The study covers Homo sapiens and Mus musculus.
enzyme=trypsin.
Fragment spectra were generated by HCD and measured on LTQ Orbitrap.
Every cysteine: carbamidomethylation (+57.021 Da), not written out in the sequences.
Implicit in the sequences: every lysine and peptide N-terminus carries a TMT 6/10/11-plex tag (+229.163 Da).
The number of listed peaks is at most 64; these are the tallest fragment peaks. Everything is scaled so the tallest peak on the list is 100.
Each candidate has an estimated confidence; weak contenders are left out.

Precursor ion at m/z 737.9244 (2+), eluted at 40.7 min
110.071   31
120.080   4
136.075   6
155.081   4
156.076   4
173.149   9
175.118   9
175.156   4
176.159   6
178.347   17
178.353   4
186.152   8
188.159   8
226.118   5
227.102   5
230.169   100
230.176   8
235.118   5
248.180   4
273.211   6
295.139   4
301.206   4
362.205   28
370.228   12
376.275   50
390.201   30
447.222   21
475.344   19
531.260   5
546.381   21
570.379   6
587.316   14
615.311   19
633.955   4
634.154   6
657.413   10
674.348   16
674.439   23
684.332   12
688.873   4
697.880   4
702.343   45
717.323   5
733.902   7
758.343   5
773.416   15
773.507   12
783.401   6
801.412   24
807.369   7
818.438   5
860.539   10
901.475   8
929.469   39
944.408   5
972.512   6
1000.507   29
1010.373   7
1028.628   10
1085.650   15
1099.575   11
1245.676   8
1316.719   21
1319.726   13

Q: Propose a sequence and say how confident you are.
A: CGPASVQAVK (99%)

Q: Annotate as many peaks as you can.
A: 155.081 = int GP; 226.118 = int GPA; 230.169 = tag ion; 362.205 = a1+; 376.275 = y1+; 390.201 = b1+; 447.222 = b2+; 475.344 = y2+; 546.381 = y3+; 587.316 = a4+; 615.311 = b4+; 657.413 = y4-NH3+; 674.348 = a5+; 674.439 = y4+; 684.332 = b5-H2O+; 702.343 = b5+; 773.416 = a6+; 773.507 = y5+; 783.401 = b6-H2O+; 801.412 = b6+; 860.539 = y6+; 901.475 = a7+; 929.469 = b7+; 972.512 = a8+; 1000.507 = b8+; 1028.628 = y8+; 1085.650 = y9+; 1099.575 = b9+

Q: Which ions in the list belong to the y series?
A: y1, y2, y3, y4, y5, y6, y8 and y9.

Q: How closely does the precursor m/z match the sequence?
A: Taking 737.9262 as the calculated m/z, the error equals -2.5 ppm.

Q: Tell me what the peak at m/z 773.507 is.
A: m/z 773.507 corresponds to y5+, i.e. the last 5 residues (VQAVK), charge 1+.

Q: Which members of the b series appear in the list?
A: b1, b2, b4, b5, b6, b7, b8 and b9.